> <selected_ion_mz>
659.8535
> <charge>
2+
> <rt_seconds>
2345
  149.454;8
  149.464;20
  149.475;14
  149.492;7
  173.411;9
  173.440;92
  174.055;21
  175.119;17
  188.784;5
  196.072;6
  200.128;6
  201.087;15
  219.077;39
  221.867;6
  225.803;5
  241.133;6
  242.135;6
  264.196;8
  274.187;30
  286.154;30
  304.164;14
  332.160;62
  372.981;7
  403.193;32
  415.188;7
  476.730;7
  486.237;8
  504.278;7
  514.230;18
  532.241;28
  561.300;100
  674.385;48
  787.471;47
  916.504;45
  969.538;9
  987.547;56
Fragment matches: 175.119 y1 +R; 274.187 y2 +V; 504.278 y4 +TE; 561.300 y5 +G; 674.385 y6 +L; 787.471 y7 +L; 916.504 y8 +E; 987.547 y9 +A; 332.160 b2 +W(diox)I; 403.193 b3 +A; 532.241 b4 +E; 969.538 y9-H2O; 514.230 b4-H2O; 304.164 a2; 201.087 int. AE
Top hit: W(diox)IAELLGTEVR 0.90
Precursor mass error: -0.3 ppm | Share of listed intensity explained: 63% | Backbone bonds with an ion: 8 of 10 | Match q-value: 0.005 | Stretches of unproven order: W1-I2, T8-E9

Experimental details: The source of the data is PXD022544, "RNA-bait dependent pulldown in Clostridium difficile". The sample was obtained from Clostridioides difficile 630. RNA-binding proteins of Clostridium difficile strain 630 were captured from cell lysate with biotinylated bait RNAs on streptavidin beads and identified by mass spectrometry. Recorded for this sample: strain: 630; material: cell lysate; extract: RNA-bait pull-down eluate (streptavidin beads). Digestion was done with trypsin. The measurements used Orbitrap Fusion as the mass spectrometer and HCD for fragmentation.